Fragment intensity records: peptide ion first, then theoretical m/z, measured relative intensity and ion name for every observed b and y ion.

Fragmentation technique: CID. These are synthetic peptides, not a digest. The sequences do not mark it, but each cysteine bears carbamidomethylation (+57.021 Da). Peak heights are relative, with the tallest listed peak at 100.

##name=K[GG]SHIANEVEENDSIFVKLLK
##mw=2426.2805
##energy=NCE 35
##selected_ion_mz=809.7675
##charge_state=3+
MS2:
251.192 2 y4^2
260.197 5 y2
300.726 1 y5^2
326.182 3 b5^2
330.177 10 b2
373.281 21 y3
374.260 11 y6^2
383.204 6 b6^2
430.802 8 y7^2
447.725 25 b7^2
467.236 7 b3
474.318 28 y8^2
497.259 21 b8^2
501.376 23 y4
531.832 9 y9^2
561.781 27 b9^2
580.320 25 b4
588.853 22 y10^2
600.444 26 y5
626.302 27 b10^2
651.357 16 b5
653.374 31 y11^2
683.323 10 b11^2
717.896 45 y12^2
740.837 25 b12^2
747.513 79 y6
765.400 27 b6
767.430 35 y13^2
784.353 35 b13^2
831.951 10 y14^2
840.895 23 b14^2
860.597 32 y7
888.973 16 y15^2
894.443 47 b7
914.429 24 b15^2
924.491 27 y16^2
947.629 56 y8
963.963 31 b16^2
981.033 32 y17^2
993.511 48 b8
1028.011 9 b17^2
1049.563 100 y18^2
1062.656 31 y9
1084.553 28 b18^2
1093.079 14 y19^2
1122.554 41 b9
1141.095 33 b19^2
1176.699 33 y10
1251.596 12 b10
1305.741 16 y11
1365.639 4 b11
1434.784 17 y12
1480.666 7 b12
1567.698 1 b13
1680.782 2 b14

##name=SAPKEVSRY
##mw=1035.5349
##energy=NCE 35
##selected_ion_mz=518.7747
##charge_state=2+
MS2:
391.214 4 y6^2
425.214 3 y3
428.238 5 b8^2
439.740 100 y7^2
475.259 3 y8^2
524.283 5 y4
653.325 20 y5
781.420 3 y6
878.473 4 y7

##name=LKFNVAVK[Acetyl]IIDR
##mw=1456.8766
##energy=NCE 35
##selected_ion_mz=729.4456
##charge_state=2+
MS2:
242.186 8 b2
290.146 6 y2
389.255 10 b3
403.230 10 y3
471.792 5 b8^2
503.298 2 b4
516.314 16 y4
584.876 10 b10^2
602.366 25 b5
608.856 1 y10^2
642.390 1 b11^2
673.403 36 b6
686.420 39 y5
772.472 17 b7
785.488 31 y6
856.525 100 y7
942.577 13 b8
955.594 21 y8
1055.661 11 b9
1069.636 42 y9
1168.745 10 b10
1216.705 85 y10
1283.772 14 b11